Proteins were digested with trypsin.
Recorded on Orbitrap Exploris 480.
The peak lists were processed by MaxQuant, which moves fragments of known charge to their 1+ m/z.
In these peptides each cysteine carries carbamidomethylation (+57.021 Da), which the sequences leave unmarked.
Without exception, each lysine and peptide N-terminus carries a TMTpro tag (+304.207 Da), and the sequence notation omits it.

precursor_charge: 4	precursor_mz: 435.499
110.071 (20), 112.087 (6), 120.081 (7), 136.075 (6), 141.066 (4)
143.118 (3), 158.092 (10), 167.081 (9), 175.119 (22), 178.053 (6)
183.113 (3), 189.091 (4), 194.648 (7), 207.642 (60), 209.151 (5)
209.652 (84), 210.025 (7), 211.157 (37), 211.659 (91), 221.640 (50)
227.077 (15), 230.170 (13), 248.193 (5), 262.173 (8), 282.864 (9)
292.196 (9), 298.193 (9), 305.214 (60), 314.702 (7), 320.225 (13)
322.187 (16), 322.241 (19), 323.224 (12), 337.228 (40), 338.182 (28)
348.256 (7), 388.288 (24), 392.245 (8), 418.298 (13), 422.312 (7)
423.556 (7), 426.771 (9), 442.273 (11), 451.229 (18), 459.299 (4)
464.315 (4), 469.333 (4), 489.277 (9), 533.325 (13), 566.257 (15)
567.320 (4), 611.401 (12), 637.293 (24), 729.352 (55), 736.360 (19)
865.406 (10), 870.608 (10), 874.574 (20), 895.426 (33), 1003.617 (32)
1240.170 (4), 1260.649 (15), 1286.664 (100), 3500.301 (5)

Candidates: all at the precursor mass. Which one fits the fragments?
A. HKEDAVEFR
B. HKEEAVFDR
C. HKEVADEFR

(C)

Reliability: 99%
Interpreted peaks:
whole tag	305.21
b1++	221.64
b3	1003.62
y5	637.29
y1	175.12
imm(H)	110.07
b2	874.57
y6	736.36
y3	451.23
y2	322.19
y4	566.26
b1	442.27
y1-NH3	158.09
y7	865.41
b2+++	292.20
imm(F)	120.08
imm(R-NH3)	112.09